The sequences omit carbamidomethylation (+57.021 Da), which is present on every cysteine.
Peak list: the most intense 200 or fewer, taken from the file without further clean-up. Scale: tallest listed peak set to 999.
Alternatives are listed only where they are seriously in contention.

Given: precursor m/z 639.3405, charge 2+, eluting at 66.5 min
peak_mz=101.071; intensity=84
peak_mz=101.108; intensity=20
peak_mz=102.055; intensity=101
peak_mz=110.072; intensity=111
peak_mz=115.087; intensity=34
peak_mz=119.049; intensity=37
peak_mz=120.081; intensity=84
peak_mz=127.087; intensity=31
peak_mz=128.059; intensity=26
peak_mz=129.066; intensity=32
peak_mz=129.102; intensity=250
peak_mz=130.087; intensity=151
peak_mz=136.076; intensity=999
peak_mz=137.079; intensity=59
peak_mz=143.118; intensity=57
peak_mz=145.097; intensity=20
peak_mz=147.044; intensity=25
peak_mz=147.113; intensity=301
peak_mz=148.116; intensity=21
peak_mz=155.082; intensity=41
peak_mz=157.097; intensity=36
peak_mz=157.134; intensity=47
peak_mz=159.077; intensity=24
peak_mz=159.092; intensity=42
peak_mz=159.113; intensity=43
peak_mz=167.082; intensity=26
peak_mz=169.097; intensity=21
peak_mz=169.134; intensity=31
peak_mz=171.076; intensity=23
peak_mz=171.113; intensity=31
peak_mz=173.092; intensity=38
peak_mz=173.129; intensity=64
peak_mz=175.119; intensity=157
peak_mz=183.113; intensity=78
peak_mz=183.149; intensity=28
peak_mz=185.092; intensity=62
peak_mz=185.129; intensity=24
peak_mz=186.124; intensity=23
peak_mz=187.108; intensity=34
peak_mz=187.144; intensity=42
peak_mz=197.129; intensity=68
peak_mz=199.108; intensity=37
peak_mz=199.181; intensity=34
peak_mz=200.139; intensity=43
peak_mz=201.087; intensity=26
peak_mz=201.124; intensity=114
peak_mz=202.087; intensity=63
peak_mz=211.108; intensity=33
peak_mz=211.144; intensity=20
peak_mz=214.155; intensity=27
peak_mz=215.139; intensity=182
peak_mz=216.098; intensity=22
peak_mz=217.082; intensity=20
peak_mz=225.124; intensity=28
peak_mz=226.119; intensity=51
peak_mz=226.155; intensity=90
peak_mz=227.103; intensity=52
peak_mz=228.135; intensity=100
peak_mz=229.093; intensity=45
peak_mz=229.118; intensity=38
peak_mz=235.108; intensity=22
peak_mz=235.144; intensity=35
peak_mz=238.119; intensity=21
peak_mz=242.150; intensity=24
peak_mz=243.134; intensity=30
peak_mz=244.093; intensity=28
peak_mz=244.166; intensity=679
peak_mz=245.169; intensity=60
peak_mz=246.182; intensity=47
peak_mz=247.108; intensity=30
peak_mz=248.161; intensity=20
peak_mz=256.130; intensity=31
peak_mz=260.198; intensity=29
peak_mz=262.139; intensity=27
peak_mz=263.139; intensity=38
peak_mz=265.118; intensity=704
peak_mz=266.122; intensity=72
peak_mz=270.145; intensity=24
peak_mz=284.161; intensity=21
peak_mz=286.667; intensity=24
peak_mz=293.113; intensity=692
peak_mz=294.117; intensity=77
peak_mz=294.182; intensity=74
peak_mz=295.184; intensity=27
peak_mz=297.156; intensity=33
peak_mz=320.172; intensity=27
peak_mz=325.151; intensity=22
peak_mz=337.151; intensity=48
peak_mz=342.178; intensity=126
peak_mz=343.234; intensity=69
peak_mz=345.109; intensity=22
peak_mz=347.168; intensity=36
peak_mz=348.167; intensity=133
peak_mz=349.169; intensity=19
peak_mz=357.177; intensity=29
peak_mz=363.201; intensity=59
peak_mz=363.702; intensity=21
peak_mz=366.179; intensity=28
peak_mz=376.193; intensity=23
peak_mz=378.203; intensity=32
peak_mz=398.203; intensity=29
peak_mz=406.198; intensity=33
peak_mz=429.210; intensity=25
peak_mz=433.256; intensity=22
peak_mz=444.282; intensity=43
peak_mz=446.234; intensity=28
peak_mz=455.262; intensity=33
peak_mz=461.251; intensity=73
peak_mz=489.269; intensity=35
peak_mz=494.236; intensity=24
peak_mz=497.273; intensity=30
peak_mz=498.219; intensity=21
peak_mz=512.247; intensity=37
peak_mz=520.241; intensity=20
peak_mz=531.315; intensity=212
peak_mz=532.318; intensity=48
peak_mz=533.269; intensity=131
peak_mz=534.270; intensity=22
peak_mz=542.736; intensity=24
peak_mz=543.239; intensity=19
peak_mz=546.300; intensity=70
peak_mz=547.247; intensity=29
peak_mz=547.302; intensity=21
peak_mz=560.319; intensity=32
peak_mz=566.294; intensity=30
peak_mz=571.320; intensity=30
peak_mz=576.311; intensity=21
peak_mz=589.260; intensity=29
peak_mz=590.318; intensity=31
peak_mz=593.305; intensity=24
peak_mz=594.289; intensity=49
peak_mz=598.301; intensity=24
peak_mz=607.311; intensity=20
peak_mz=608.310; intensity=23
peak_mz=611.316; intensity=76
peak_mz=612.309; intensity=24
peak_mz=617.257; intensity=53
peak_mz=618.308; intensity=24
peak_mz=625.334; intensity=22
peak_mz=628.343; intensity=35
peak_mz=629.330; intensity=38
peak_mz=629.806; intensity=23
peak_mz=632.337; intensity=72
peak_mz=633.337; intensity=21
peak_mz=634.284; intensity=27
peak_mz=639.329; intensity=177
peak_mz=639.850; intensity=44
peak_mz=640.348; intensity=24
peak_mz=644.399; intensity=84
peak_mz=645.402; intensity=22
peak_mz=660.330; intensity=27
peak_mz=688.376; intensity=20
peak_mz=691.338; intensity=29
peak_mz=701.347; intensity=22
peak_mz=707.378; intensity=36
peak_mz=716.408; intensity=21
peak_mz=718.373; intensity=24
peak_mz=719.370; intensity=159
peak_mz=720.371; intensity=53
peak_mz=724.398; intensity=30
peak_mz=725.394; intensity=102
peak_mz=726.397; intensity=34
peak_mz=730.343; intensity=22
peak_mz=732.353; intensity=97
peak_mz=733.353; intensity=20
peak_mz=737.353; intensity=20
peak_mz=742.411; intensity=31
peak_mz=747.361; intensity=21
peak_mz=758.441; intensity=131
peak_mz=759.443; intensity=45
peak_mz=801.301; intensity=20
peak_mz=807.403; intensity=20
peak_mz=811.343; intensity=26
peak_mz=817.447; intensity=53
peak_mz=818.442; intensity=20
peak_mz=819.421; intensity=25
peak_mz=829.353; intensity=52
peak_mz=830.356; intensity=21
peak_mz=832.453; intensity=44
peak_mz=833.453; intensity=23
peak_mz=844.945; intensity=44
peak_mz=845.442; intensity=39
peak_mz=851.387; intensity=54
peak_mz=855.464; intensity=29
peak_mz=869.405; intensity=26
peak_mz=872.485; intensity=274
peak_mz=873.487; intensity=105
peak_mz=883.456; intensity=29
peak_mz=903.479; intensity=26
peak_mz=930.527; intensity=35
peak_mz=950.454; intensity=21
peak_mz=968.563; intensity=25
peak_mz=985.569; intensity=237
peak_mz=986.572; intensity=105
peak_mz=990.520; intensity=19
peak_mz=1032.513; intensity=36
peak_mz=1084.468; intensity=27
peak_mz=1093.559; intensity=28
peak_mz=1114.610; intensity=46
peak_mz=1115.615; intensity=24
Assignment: YQ(deam)INNISTVPK
Match confidence: secure
Theoretical neutral mass: 1276.6663 Da
From protein: Tight junction protein 1 (TJP1, Q07157)
Taxon: Homo sapiens
Order not fixed by the main ion series: none
Fragment assignments:
147.11 y1+
244.17 y2+
343.23 y3+
444.28 y4+
531.32 y5+
644.40 y6+
758.44 y7+
872.49 y8+
985.57 y9+
1114.61 y10+
293.11 b2+
406.20 b3+
520.24 b4+
634.28 b5+
747.36 b6+
129.10 y1-H2O+
130.09 y1-NH3+
226.16 y2-H2O+
855.46 y8-NH3+
617.26 b5-NH3+
730.34 b6-NH3+
265.12 a2+
378.20 a3+
719.37 a6+
169.13 internal-VP-CO
173.13 internal-IS-CO
183.11 internal-IS-H2O
197.13 internal-VP
200.14 internal-IN-CO
201.12 internal-IS
215.14 internal-Q(deam)I-CO
228.14 internal-IN
229.09 internal-NN
243.13 internal-Q(deam)I
342.18 internal-INN
357.18 internal-Q(deam)IN
429.21 internal-NNIS
455.26 internal-INNI
101.11 immonium K
136.08 immonium Y
137.08 immonium Y isotope
148.12 y1+ isotope
245.17 y2+ isotope
266.12 a2+ isotope
294.12 b2+ isotope
532.32 y5+ isotope
645.40 y6+ isotope
720.37 a6+ isotope
759.44 y7+ isotope
873.49 y8+ isotope
986.57 y9+ isotope
1115.62 y10+ isotope

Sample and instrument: Species sampled: Homo sapiens. Recorded for this sample: material: saliva; clinical group: healthy; fraction: 1. Proteins were subjected to digestion with trypsin. Dissociation method: HCD.